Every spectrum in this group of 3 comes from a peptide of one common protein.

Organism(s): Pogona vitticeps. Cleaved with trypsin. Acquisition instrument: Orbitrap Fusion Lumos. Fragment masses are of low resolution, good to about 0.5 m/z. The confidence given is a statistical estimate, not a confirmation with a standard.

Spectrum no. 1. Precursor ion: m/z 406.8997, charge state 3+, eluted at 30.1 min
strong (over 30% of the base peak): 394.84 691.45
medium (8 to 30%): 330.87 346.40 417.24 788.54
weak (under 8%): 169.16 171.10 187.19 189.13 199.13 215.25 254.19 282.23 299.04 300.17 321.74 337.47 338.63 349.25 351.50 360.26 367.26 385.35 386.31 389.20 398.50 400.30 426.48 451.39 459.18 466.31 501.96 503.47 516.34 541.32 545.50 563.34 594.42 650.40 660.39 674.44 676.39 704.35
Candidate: ESTIPPKYRK
ID confidence: 99%
Identified fragments: y3 +YRK 466.31, y4 +K 594.42, y5 +P 691.45, y5 2+ 346.40, y6 +P 788.54, y6 2+ 394.84, y7 2+ +I 451.39, y9 2+ +ST 545.50

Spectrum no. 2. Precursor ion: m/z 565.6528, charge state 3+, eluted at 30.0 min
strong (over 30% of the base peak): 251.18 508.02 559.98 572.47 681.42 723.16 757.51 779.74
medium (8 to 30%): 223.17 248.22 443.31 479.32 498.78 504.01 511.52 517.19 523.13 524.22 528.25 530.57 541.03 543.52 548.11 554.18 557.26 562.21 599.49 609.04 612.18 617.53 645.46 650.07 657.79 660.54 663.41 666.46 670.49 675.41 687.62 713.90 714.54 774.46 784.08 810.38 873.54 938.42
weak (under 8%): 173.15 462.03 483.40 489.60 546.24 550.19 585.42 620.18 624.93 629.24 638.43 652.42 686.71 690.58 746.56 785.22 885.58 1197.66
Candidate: HLLDSDEKGKPVKTK
ID confidence: 99%
Identified fragments: y2 +TK 248.22, y5 +PVK 572.47, y7 +GK 757.51, y8 +K 885.58, y8 2+ 443.31, y9 2+ +E 508.02, y11 2+ +SD 609.04, y12 2+ +D 666.46, y13 2+ +L 723.16, y14 2+ +L 779.74, b2 +HL 251.18, b4 +LD 479.32, b6 +SD 681.42, b7 +E 810.38, b8 +K 938.42, b10 2+ +GK 562.21, b12 2+ +PV 660.54, b13 3+ +K 483.40, b14 3+ +T 517.19, y13-H2O 2+ 713.90, b6-H2O 663.41, a2 223.17, precursor-H2O 3+ 559.98

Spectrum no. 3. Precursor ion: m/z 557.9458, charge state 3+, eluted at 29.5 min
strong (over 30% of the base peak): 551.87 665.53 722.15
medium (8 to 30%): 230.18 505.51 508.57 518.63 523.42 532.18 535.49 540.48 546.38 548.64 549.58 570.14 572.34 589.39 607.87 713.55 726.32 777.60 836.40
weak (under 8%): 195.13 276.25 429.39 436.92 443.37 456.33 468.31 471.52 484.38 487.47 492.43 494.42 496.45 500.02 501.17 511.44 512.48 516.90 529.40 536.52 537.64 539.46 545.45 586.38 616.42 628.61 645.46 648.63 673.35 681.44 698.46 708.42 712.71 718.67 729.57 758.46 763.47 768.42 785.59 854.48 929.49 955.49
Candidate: TQLDASTTKHPSEEK
ID confidence: 99%
Identified fragments: y2 +EK 276.25, y4 +SE 492.43, y5 +P 589.39, y6 +H 726.32, y7 +K 854.48, y8 +T 955.49, y11 2+ +AST 607.87, y12 2+ +D 665.53, y13 2+ +L 722.15, b2 +TQ 230.18, b5 +LDA 529.40, b6 +S 616.42, b14 2+ 763.47, y6-H2O 708.42, y10 2+ or y5-NH3 572.34, precursor-H2O 3+ 551.87

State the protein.
Calpastatin (CAST, A0A6J0TK89).

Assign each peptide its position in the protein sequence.
TQLDASTTKHPSEEK (122-136), ESTIPPKYRK (310-319), HLLDSDEKGKPVKTK (788-802).

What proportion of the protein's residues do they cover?
5% coverage, from 40 of 885 residues.